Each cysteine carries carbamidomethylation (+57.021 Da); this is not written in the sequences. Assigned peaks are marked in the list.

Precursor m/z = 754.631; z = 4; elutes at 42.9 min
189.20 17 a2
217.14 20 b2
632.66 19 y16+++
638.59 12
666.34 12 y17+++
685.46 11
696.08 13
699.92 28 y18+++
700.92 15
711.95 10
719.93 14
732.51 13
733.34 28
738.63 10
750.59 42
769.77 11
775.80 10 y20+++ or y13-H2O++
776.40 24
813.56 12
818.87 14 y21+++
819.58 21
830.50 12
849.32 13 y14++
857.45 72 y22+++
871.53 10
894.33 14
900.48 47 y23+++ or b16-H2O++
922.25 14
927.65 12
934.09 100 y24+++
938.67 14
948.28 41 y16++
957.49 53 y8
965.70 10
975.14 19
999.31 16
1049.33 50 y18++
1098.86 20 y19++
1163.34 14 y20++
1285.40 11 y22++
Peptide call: SETEDEEVTTPTKIKELKPEQETTPR
Est. probability: 90%
Modifications: none; Elemental formula: C127H211N33O51; Calculated monoisotopic mass: 3014.4932 Da; Backbone bonds with an ion: 10 of 25; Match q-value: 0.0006; Protein match: Band 4.1-like protein 1 isoform X1 (EPB41L1, A0ABM5G606); Taxon: Pogona vitticeps; Measured neutral mass: 3014.495 Da; Order not shown by the fragments: S1-E2, T3-E4, P11-T12, K13-K18, P19-R26

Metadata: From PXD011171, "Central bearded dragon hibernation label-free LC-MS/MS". In terms of species, the sample is from Pogona vitticeps. The sample was digested using trypsin. Data acquired on Orbitrap Fusion Lumos. Expect fragment mass errors of up to 0.5 m/z.